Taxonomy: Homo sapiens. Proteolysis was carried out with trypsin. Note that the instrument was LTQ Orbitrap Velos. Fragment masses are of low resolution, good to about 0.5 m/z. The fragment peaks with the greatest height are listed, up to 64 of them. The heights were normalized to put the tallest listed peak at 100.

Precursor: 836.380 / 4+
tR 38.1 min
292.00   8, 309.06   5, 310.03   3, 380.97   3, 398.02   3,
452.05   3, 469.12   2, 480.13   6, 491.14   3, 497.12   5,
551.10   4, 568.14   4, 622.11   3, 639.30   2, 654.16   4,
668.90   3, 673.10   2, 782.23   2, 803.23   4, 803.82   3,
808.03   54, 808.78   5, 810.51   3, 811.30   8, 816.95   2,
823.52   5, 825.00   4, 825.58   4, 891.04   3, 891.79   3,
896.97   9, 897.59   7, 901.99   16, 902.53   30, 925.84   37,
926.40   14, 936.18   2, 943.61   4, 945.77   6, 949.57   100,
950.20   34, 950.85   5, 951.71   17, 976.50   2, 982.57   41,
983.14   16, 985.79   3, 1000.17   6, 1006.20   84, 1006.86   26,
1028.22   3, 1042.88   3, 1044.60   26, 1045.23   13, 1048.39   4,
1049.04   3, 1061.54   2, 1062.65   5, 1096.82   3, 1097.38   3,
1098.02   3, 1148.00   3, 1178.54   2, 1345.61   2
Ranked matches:
#1 TPEYYPNAGLIM(ox)NYCRNPDAVAAPYCYTR: probable, 85%
Modifications: oxidation on M12
Molecular formula: C148H216N38O45S3
Calculated mass: 3341.4944 Da
Share of listed intensity explained: 18%
Backbone bonds with an ion: 3 of 28
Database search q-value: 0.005
Protein: Apolipoprotein(a) (LPA, P08519)
Organism: Homo sapiens
Annotation:
491.14 → b_4
926.40 → y_8-18
951.71 → y_25^3 or b_16^2
976.50 → b_9-17
1006.20 → y_26^3
1062.65 → y_18^2